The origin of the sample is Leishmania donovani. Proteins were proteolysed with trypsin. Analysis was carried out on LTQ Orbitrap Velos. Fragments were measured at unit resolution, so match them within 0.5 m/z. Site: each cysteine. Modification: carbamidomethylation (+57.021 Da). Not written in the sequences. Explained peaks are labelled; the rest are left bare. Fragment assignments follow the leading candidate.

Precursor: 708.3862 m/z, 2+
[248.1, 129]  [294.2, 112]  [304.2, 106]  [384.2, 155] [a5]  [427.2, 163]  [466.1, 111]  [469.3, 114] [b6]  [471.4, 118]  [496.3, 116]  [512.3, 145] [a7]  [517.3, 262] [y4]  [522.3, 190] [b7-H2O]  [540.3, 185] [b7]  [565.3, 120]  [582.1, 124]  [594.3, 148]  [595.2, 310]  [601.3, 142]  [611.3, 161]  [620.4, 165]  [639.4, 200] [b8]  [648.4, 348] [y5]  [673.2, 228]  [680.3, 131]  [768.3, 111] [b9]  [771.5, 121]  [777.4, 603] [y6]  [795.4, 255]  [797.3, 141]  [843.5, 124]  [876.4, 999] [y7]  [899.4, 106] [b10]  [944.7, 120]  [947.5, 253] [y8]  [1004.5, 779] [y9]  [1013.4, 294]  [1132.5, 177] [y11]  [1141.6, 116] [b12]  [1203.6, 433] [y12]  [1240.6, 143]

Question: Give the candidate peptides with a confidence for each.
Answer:
* LVAGAGAVEMELQK, probability 99%